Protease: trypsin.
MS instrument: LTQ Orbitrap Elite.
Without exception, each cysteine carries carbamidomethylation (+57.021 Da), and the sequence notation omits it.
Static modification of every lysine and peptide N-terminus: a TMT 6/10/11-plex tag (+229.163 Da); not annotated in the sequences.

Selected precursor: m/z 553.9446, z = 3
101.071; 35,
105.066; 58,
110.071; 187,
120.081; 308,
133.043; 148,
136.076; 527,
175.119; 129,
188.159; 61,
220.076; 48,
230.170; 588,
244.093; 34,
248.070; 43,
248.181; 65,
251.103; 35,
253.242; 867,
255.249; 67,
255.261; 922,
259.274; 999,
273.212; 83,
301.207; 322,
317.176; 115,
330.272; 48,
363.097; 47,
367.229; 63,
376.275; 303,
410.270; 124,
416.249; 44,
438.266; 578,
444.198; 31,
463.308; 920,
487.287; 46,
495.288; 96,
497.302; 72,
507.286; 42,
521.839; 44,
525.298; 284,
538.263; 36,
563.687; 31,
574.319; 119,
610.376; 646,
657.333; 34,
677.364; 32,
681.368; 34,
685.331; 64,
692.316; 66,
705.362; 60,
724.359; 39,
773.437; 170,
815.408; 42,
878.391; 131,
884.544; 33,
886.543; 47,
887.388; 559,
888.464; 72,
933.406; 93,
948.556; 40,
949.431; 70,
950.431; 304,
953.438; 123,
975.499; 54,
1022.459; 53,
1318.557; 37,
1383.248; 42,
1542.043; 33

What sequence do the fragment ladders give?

The precursor, m/z 553.9446 with charge state 3+, has neutral mass 1658.812 Da.

The y ions, taken from the C-terminus, build up from water plus a proton (19.018):
y1 376.275: +357.257 = K(+229.16)
y2 463.308: +87.033 = S
y3 610.376: +147.068 = F
y4 773.437: +163.061 = Y
y5 888.464: +115.027 = D
y6 975.499: +87.035 = S
Delta (MH+ - last y): 684.32 = a gap, left open

b series from the N-terminal end, starting value H+ (1.007):
b1 301.207: +300.200 = A with the terminal +229.16
b2 438.266: +137.059 = H
b3 525.298: +87.032 = S
b4 685.331: +160.033 = C(+57.02)
b6 887.388: +202.057 = possibly D + S (order not shown)

The spectrum is assigned to AHSCSDYFSK, calculated mass 1658.813 Da.

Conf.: 99%
Assignments:
376.275 y1
463.308 y2
610.376 y3
773.437 y4
888.464 y5
975.499 y6
301.207 b1
438.266 b2
525.298 b3
685.331 b4
887.388 b6
444.198 b6^2+
507.286 b3-H2O
273.212 a1
410.270 a2
497.302 a3
657.333 a4
220.076 internal-SC-CO
248.070 internal-SC
363.097 internal-CSD
110.071 imm H
120.081 imm F
133.043 imm C(cam)
136.076 imm Y
230.170 cleaved tag